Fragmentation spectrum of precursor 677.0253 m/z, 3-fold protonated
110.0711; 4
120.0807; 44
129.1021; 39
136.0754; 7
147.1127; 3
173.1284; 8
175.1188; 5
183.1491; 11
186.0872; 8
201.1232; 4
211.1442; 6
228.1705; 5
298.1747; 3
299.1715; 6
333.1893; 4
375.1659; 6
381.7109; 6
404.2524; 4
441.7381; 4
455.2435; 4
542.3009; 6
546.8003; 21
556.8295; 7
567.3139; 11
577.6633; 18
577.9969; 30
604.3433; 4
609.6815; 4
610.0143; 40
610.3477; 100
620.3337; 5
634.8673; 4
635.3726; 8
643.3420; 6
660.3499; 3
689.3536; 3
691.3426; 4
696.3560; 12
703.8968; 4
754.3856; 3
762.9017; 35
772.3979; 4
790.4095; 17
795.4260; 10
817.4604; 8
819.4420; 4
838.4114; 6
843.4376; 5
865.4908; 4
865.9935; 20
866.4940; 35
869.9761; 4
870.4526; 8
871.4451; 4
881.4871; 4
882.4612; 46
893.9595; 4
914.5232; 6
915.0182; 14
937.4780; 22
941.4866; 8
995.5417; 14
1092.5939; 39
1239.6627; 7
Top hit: VKEGQTFFPLSVEYKEK
Probability correct: 99%
PTMs: none
Molecular formula: C95H145N21O28
Precursor error: -1.3 ppm
Intensity explained: 41%
Cleavages seen: 11 of 16
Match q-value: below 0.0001
Taxon: Akkermansia muciniphila
Precursor neutral mass: 2028.054 Da
Order not fixed by the main ion series: V1-K2, E3-T6, K15-E16
Fragment matches:
120.0807: imm F
129.1021: y1-H2O+
136.0754: imm Y
147.1127: y1+
211.1442: b2-NH3+
228.1705: b2+
298.1747: int. PLS
404.2524: y3+
546.8003: y9++
567.3139: y4+
620.3337: y10++
643.3420: b6+
689.3536: int. PLSVEY
696.3560: y5+
772.3979: b7-H2O+
790.4095: b7+
795.4260: y6+
882.4612: y7+
937.4780: b8+
995.5417: y8+
1092.5939: y9+
1239.6627: y10+

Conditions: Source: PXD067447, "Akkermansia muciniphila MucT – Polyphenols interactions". The sample under study is from Akkermansia muciniphila ATCC BAA-835. Experimental condition: strain: MucT (ATCC BAA-835); material: cells; medium: basal medium; treatment: vehicle control; time: 12 h. Peptides were produced with trypsin as the protease. Spectra from Orbitrap Exploris 480, fragmentation method HCD.